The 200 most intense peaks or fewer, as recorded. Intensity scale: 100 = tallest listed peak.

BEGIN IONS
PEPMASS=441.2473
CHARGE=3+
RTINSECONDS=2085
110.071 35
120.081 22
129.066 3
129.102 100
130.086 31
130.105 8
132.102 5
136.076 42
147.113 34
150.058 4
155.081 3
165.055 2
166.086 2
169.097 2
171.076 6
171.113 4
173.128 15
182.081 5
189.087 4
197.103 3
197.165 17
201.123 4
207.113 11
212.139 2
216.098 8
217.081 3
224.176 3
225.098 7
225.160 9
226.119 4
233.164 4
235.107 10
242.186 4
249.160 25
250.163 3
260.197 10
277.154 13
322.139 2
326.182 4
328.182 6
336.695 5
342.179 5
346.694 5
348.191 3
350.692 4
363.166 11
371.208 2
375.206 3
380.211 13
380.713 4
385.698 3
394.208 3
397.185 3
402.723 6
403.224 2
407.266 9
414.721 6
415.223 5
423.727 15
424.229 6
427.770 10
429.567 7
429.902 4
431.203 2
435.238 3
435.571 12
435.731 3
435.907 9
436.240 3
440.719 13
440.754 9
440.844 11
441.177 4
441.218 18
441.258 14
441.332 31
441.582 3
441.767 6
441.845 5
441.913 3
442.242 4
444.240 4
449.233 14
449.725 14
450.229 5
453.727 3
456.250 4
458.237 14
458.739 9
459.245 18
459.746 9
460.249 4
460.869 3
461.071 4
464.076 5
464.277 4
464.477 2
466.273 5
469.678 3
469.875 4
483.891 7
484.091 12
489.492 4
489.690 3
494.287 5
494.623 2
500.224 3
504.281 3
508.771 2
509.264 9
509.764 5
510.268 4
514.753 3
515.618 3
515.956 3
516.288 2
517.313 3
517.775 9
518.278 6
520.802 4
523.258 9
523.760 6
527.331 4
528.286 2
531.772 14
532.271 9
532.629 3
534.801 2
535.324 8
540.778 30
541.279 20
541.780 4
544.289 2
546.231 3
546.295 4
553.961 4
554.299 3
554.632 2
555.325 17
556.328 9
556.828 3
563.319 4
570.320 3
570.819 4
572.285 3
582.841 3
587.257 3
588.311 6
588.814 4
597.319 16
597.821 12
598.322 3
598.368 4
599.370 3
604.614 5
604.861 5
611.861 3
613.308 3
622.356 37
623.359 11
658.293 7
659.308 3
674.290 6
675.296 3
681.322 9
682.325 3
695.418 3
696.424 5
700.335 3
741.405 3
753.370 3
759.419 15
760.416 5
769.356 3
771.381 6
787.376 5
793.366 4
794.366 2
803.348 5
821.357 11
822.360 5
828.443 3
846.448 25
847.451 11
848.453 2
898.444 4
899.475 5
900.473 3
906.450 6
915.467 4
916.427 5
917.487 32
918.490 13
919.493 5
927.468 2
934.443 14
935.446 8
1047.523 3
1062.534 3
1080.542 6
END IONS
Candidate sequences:
- KLYASHSQFIK 99%
Modifications: none; Molecular formula: C62H96N16O16; Monoisotopic mass: 1320.7190 Da; Bond coverage: 10 of 10; From protein: ADP-ribose pyrophosphatase, mitochondrial (NUDT9, Q9BW91); Species: Homo sapiens; Order not shown by the fragments: none
Peak assignments: 110.07 [imm. H], 120.08 [imm. F], 129.10 [y1-H2O+], 130.09 [y1-NH3+], 130.11 [y1-H2O+ isotope], 136.08 [imm. Y], 147.11 [y1+], 197.10 [internal SH-CO], 207.11 [internal YA-CO], 216.10 [internal SQ], 224.18 [b2-H2O+], 225.10 [internal SH], 225.16 [b2-NH3+], 235.11 [internal YA], 242.19 [b2+], 249.16 [internal LY-CO], 250.16 [internal LY-CO isotope], 260.20 [y2+], 277.15 [internal LY], 322.14 [internal YAS], 342.18 [b6-NH3++], 348.19 [internal LYA], 350.69 [b6++], 363.17 [internal SQF], 371.21 [y6-H2O++], 380.21 [y6++], 380.71 [y6++ isotope], 385.70 [b7-NH3++], 394.21 [b7++], 407.27 [y3+], 414.72 [y7-H2O++], 415.22 [y7-H2O++ isotope], 423.73 [y7++], 424.23 [y7++ isotope], 435.57 [prec-NH3+++], 435.91 [prec-NH3+++ isotope], 436.24 [prec-NH3+++ 2nd isotope], 449.23 [b8-H2O++], 449.73 [b8-NH3++], 450.23 [b8-NH3++ isotope], 458.24 [b8++], 458.74 [b8++ isotope], 459.25 [y8++], 459.75 [y8++ isotope], 460.25 [y8++ 2nd isotope], 500.22 [internal HSQF], 517.31 [y4-H2O+], 523.26 [b9-NH3++], 523.76 [b9-NH3++ isotope], 531.77 [b9++], 532.27 [b9++ isotope], 535.32 [y4+], 540.78 [y9++], 541.28 [y9++ isotope], 541.78 [y9++ 2nd isotope], 546.30 [b5-NH3+], 563.32 [b5+], 588.31 [b10++], 588.81 [b10++ isotope], 597.32 [y10++], 597.82 [y10++ isotope], 598.32 [y10++ 2nd isotope], 622.36 [y5+], 623.36 [y5+ isotope], 741.41 [y6-H2O+], 759.42 [y6+], 760.42 [y6+ isotope], 828.44 [y7-H2O+], 846.45 [y7+], 847.45 [y7+ isotope], 848.45 [y7+ 2nd isotope], 898.44 [b8-NH3+], 899.48 [y8-H2O+], 900.47 [y8-H2O+ isotope], 915.47 [b8+], 917.49 [y8+], 918.49 [y8+ isotope], 919.49 [y8+ 2nd isotope], 1062.53 [b9+], 1080.54 [y9+]

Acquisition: The sample was obtained from Homo sapiens. Sample conditions: extract: HLA-I bound peptides (immunoprecipitation). Note that the peptides were measured with no protease digestion. Setup: Orbitrap Fusion Lumos, HCD.